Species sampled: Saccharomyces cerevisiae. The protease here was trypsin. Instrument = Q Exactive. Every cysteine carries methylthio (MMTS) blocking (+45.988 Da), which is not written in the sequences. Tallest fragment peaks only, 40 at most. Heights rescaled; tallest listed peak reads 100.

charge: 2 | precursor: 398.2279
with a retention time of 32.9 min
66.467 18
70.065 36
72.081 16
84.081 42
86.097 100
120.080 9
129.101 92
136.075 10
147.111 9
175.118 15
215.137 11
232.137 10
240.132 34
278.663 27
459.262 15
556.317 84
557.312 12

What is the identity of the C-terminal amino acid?
R = arginine.

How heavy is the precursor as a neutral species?
794.441 Da, i.e. (m/z − 1.00728) × 2.

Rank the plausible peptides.
[Gln->pyro-Glu]-QKPNLGR
How sure: confident, 98%

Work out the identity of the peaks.
175.118 -> y1 +R, 232.137 -> y2 +G, 459.262 -> y4 +NL, 556.317 -> y5 +P, 278.663 -> y5(2+), 240.132 -> b2 +[Gln->pyro-Glu]-QK, 70.065 -> Imm-P, 84.081 -> Imm-K-17, 86.097 -> Imm-L/I

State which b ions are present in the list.
b2.